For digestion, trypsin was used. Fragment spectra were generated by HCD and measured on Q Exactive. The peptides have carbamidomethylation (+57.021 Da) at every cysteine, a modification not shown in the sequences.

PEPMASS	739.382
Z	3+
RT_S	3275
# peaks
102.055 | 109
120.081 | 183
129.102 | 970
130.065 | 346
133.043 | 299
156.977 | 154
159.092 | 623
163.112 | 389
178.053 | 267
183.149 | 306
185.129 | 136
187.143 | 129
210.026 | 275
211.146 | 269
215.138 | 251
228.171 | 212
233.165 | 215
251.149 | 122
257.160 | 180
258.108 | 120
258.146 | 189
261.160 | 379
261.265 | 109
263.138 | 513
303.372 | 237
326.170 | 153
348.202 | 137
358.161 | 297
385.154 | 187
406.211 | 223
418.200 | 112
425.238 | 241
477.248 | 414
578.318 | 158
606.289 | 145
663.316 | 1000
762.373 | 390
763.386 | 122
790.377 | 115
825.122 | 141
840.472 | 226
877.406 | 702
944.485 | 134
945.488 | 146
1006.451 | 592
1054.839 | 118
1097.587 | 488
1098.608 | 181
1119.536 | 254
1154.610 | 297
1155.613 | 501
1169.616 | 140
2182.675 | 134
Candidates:
1) VKPLVDSTWALEDVGEAMQK, weak
2) VKPIVDSTWALEDVGEAMQK, weak
Neutral mass: 2215.124 Da
Interpreted peaks (best match): 663.316 (y6); 129.102 (y1-H2O); 877.406 (y8); 159.092 (imm W); 1006.451 (y9); 1097.587 (b10); 477.248 (y4); 762.373 (y7); 358.161 (LED internal); 211.146 (b2-NH3); 1119.536 (y10); 425.238 (PLVD internal); 840.472 (b8); 406.211 (y3); 228.171 (b2); 258.146 (y2-NH3); 257.160 (y2-H2O); 606.289 (y5); 258.108 (GEA internal); 102.055 (imm E)